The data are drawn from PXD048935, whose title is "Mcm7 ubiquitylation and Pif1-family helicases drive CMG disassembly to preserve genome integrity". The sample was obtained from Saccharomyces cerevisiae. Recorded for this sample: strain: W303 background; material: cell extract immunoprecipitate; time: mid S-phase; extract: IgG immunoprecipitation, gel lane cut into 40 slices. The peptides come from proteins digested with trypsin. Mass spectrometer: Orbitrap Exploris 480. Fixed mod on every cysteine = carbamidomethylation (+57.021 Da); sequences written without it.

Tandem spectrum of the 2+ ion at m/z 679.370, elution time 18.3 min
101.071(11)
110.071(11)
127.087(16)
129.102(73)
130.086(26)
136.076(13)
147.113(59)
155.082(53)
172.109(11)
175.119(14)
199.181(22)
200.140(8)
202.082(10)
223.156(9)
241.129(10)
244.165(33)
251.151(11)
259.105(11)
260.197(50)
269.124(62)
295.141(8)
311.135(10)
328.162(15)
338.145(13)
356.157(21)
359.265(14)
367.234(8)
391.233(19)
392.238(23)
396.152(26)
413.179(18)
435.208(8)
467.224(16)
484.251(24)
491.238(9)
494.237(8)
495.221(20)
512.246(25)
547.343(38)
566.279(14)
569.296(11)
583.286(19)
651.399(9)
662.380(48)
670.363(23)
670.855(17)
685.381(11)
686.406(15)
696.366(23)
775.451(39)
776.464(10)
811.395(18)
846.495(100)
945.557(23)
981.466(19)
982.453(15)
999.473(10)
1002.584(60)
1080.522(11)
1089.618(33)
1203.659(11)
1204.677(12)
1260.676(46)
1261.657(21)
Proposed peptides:
1. PGNSGVAIDSTVLK, probability 0.99
Share of listed intensity explained: 76%
Backbone bonds with an ion: 12 of 13
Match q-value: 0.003
From protein: Protein DIA2 (DIA2, Q08496)
Taxon: Saccharomyces cerevisiae
Observed mass: 1356.725 Da
Termini: one end was not made by the enzyme
Residues whose order the peaks leave open: S10-T11
Peak assignments: y1 (147.11); y2 (260.20); y3 (359.27); y5 (547.34); y6 (662.38); y7 (775.45); y8 (846.50); y9 (945.56); y10 (1002.58); y11 (1089.62); y12 (1203.66); y13 (1260.68); b2 (155.08); b3 (269.12); b4 (356.16); b5 (413.18); b6 (512.25); b7 (583.29); b8 (696.37); b9 (811.40); b11 (999.47); y1-H2O (129.10); y1-NH3 (130.09); b4-H2O (338.15); b5-NH3 (396.15); b6-H2O (494.24); b6-NH3 (495.22); b11-H2O (981.47); b11-NH3 (982.45); b12-H2O (1080.52); a2 (127.09); a3 (241.13); a4 (328.16); a6 (484.25); precursor-H2O++ (670.36); precursor-NH3++ (670.86); NS internal (202.08); GNS internal (259.11)